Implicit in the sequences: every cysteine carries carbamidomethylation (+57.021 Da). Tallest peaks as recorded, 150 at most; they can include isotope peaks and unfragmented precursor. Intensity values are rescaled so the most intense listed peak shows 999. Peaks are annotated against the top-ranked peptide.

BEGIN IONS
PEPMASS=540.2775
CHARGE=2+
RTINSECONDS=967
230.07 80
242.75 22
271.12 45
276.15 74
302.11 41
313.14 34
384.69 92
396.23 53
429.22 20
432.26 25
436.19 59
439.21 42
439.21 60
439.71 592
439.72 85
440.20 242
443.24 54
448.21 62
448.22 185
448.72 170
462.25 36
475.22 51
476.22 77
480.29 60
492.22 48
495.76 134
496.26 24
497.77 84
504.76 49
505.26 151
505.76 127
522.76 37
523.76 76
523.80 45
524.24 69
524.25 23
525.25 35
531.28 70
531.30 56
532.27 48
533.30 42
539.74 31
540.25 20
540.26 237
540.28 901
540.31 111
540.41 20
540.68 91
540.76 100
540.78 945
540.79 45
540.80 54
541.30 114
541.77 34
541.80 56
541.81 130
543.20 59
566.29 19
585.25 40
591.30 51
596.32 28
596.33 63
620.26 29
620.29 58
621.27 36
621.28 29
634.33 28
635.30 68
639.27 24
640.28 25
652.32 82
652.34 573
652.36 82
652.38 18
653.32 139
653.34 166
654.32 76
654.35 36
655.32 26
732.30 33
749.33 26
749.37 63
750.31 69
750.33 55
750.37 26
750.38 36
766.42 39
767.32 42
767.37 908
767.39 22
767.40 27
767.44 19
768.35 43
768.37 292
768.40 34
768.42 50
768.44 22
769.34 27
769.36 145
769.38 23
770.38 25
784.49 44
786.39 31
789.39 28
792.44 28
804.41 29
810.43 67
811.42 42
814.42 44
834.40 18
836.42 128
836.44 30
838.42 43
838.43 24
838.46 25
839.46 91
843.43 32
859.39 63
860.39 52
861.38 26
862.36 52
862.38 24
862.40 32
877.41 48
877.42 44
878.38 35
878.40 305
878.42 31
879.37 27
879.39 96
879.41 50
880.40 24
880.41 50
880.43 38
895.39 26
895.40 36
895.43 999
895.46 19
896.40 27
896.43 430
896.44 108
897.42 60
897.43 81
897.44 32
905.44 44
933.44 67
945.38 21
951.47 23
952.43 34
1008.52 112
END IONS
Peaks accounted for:
y2	276.15
y3	432.26
y7-18^2+	439.21
y7-17^2+	439.71
y7-17^2+ 13C	440.20
y7^2+	448.22
internal DGYR	492.22
y8-18^2+	495.76
y8-18^2+ 13C	496.26
y8^2+	504.76
parent-18^2+	531.28
parent^2+	540.28
y5-18	634.33
y5-17	635.30
y5	652.34
y6-18	749.37
y6-17	750.33
y6-18 13C	750.37
y6	767.37
b7-18	786.39
b7	804.41
y7-18	877.42
y7-17	878.40
y7-18 13C	878.42
y7	895.43
y7 13C	896.43
y7 13C2	897.43
a8	905.44
b8	933.44
y8	1008.52
Candidates:
1) ALQDGYREK - very strong, 99%
Mods: none
Molecular formula: C46H74N14O16
Theoretical neutral mass: 1078.5407 Da
Matched intensity: 45%
Order not fixed by the main ion series: G5-Y6

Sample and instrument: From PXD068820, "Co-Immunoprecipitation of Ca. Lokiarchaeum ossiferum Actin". organism=Candidatus Lokiarchaeum ossiferum. The sample: material: formaldehyde-crosslinked cell lysate; treatment: anti-Lokiactin antibody pull-down; extract: immunoprecipitation, on-bead digest. Digested with trypsin. Note that the instrument was timsTOF HT.